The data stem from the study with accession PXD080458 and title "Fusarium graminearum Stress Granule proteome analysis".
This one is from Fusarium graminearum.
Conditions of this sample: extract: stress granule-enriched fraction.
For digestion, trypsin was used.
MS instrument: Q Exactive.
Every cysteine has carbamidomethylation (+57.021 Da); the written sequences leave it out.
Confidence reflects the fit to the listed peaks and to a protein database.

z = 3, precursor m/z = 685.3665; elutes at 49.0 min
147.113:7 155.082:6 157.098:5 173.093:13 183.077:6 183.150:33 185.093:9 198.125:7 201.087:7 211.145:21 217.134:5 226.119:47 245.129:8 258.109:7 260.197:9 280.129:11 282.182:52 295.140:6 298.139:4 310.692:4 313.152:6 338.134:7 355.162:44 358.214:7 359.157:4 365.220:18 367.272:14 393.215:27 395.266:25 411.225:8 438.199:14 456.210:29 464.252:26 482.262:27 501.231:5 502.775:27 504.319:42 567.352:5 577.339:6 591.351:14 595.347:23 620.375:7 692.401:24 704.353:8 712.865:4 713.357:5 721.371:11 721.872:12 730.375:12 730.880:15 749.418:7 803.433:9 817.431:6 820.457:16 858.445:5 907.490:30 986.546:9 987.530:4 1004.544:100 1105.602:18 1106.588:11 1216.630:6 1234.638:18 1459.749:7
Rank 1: EAPIAIPQETPSQTSPFLK
Confidence: near certain, 99%
Formula: C93H148N22O30
Calculated mass: 2053.0732 Da
Error: +2.2 ppm
Matched intensity: 86%
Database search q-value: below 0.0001
From protein: Uncharacterized protein (FUG_LOCUS220943, A0A2H3FG44)
Taxon: Gibberella zeae
Identified fragments: 147.113 is y1; 157.098 is PS-CO internal; 173.093 is a2; 183.077 is b2-H2O; 183.150 is PI-CO internal; 185.093 is PS internal; 198.125 is PQ-CO internal; 201.087 is b2; 211.145 is PI internal; 217.134 is PF-CO internal; 226.119 is PQ internal; 245.129 is PF internal; 258.109 is QE internal; 260.197 is y2; 280.129 is b3-H2O; 282.182 is API internal; 295.140 is PSQ-H2O internal; 298.139 is b3; 313.152 is PSQ internal; 355.162 is PQE internal; 358.214 is PFL internal; 359.157 is QET internal; 393.215 is b4-H2O; 395.266 is PIAI internal; 411.225 is b4; 456.210 is PQET internal; 464.252 is b5-H2O; 482.262 is b5; 501.231 is PSQTS internal; 502.775 is y9²⁺; 504.319 is y4; 567.352 is a6; 577.339 is b6-H2O; 591.351 is y5; 595.347 is b6; 620.375 is PIAIPQ internal; 692.401 is b7; 721.371 is y13-H2O²⁺; 721.872 is y13-H2O²⁺ iso1; 730.375 is y13²⁺; 730.880 is y13²⁺ iso1; 803.433 is b8-NH3; 820.457 is b8; 907.490 is y8; 1004.544 is y9; 1216.630 is b12-H2O; 1234.638 is b12; 1459.749 is y13